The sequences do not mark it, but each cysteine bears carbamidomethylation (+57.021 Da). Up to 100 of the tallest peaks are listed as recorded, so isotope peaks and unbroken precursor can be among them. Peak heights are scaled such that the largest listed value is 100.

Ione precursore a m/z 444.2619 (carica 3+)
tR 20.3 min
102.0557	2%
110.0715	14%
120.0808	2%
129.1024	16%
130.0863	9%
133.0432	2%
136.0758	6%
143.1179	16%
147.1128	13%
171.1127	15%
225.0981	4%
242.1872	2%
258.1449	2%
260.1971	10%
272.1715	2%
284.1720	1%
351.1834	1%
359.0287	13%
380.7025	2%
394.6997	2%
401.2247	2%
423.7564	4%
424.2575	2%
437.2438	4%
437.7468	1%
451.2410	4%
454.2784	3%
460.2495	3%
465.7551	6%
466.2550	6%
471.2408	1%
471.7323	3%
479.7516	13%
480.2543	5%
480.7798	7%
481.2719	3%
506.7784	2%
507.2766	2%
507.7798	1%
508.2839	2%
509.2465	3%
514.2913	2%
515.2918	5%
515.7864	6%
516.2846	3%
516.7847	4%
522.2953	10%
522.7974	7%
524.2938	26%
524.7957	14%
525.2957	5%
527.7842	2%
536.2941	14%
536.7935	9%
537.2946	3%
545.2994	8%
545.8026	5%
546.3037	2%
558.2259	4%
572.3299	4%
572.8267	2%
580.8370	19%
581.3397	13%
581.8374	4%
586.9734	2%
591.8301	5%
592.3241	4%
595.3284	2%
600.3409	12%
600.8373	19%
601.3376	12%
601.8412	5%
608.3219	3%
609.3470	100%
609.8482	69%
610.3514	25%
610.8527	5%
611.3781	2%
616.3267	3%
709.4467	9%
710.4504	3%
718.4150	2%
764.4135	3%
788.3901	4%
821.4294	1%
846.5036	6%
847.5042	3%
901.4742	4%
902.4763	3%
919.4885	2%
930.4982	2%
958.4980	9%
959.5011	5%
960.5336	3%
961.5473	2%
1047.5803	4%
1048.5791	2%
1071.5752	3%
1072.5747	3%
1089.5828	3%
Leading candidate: IGLSNHVRGHLK
Estimated confidence: 0.99
Competing matches: none found
Mods: none
Formula: C58H99N21O15
Share of listed intensity explained: 70%
Protein match: Zinc finger protein 644 (ZNF644, Q9H582)
Neutral mass: 1329.764 Da
Stretches of unproven order: V7-R8, G9-H10
What each peak is: 609.3470 y11 2+, 609.8482 y11 2+ M+1, 524.2938 y9 2+, 610.3514 y11 2+ M+2, 600.8373 y11-NH3 2+, 580.8370 y10 2+, 143.1179 a2, 129.1024 y1-H2O, 171.1127 b2, 524.7957 y9 2+ M+1, 110.0715 immonium H, 536.2941 b10 2+, 581.3397 y10 2+ M+1, 147.1128 y1, 600.3409 y11-H2O 2+, 601.3376 y11-NH3 2+ M+1, 260.1971 y2, 536.7935 b10 2+ M+1, 130.0863 y1-NH3, 709.4467 y6, 480.7798 y8 2+, 846.5036 y7, 525.2957 y9 2+ M+2, 610.8527 y11 2+ M+3, 515.2918 y9-H2O 2+, 601.8412 y11-NH3 2+ M+2, 1047.5803 y9, 423.7564 y7 2+, 581.8374 y10 2+ M+2, 454.2784 y4, 847.5042 y7 M+1, 537.2946 b10 2+ M+2, 710.4504 y6 M+1, 1072.5747 b10 M+1, 1071.5752 b10, 1048.5791 y9 M+1, 424.2575 y7 2+ M+1, 242.1872 y2-H2O, 527.7842 b10-NH3 2+, 258.1449 int GLS, 507.2766 int NHVR

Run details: Taxon: Homo sapiens. The sample: strain: U2OS; treatment: hydroxyurea; time: 24 h; extract: His10-SUMO-2 conjugate purification (denaturing). The protease here was trypsin. Spectra were acquired by HCD fragmentation.